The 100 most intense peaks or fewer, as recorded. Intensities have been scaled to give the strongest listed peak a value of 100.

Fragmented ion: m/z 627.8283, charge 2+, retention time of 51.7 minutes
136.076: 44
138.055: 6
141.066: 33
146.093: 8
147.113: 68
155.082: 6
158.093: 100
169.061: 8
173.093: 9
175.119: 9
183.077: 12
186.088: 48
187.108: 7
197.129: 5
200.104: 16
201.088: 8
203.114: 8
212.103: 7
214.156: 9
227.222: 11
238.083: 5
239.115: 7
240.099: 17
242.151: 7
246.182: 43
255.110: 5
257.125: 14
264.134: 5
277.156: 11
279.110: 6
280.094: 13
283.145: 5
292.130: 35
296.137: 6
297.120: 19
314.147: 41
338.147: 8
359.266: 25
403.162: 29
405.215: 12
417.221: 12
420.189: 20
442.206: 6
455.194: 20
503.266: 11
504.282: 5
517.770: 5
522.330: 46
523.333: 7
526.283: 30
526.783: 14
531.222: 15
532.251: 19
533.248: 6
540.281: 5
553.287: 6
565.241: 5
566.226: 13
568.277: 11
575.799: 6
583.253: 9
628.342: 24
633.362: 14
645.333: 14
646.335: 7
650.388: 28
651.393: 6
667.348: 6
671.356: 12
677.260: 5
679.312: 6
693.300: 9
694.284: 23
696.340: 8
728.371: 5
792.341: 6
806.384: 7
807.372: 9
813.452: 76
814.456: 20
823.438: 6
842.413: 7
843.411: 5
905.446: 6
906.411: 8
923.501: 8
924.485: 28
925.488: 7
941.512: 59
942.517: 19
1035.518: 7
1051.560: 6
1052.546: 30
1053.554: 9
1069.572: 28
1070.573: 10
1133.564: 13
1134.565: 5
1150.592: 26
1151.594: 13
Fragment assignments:
147.113 y1 +K
246.182 y2 +V
359.266 y3 +L
522.330 y4 +Y
650.388 y5 +Q
813.452 y6 +Y
941.512 y7 +Q
1069.572 y8 +Q
186.088 b2 +NA
314.147 b3 +Q
442.206 b4 +Q
633.362 y5-NH3
924.485 y7-NH3
1052.546 y8-NH3
169.061 b2-NH3
296.137 b3-H2O
297.120 b3-NH3
158.093 a2
200.104 int(AQ)
257.125 int(QQ)
264.134 int(QY-CO)
277.156 int(YL)
292.130 int(QY)
405.215 int(QYL)
420.189 int(QQY)
455.194 int(YQY)
504.282 int(QYLV)
568.277 int(YQYL)
583.253 int(QYQY)
136.076 Y immonium
523.333 y4 isotope
651.393 y5 isotope
814.456 y6 isotope
925.488 y7-NH3 isotope
942.517 y7 isotope
1053.554 y8-NH3 isotope
1070.573 y8 isotope
Rank 1: NAQQYQYLVK - confident
Mods: none
Backbone bonds with an ion: 8 of 9
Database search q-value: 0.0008
Protein: Unconventional myosin-Ic (myo1cb, A0A286Y9H2)
Location: 267-276
Species: Danio rerio
Neutral mass: 1253.642 Da
Order not shown by the fragments: N1-A2

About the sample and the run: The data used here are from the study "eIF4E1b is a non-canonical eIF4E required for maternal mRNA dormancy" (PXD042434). The sample derives from Danio rerio. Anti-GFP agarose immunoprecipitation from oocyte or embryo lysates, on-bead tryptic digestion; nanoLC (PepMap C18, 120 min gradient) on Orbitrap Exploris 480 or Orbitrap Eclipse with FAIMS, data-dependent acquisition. Digested with trypsin. The method of fragmentation was HCD.